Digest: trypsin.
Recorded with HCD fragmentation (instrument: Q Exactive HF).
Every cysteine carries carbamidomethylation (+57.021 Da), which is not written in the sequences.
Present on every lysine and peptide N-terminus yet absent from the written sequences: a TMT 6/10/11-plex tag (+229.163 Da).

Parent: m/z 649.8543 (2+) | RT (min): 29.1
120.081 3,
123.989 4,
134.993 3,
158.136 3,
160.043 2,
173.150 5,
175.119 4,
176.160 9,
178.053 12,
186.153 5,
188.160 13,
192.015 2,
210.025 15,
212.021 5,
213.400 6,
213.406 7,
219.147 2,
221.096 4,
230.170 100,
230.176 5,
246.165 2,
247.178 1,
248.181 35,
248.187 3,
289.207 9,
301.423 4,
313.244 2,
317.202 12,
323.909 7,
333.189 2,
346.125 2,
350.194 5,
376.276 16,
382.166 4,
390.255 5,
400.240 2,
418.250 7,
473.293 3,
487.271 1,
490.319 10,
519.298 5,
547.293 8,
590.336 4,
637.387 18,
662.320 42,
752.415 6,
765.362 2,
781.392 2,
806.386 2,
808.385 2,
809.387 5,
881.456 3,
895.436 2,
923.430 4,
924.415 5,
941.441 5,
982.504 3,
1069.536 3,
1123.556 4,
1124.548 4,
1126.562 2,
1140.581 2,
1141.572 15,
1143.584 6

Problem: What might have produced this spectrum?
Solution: STEDFNK - 0.99

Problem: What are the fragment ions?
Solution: 376.276 -> y1; 490.319 -> y2; 637.387 -> y3; 752.415 -> y4; 881.456 -> y5; 982.504 -> y6; 317.202 -> b1; 418.250 -> b2; 547.293 -> b3; 662.320 -> b4; 809.387 -> b5; 923.430 -> b6; 473.293 -> y2-NH3; 400.240 -> b2-H2O; 289.207 -> a1; 390.255 -> a2; 519.298 -> a3; 781.392 -> a5; 895.436 -> a6; 346.125 -> int TED; 120.081 -> Imm-F; 230.170 -> tag ion

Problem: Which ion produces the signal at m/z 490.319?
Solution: At m/z 490.319 the ion is y2, which denotes the last 2 residues (NK), charge 1+.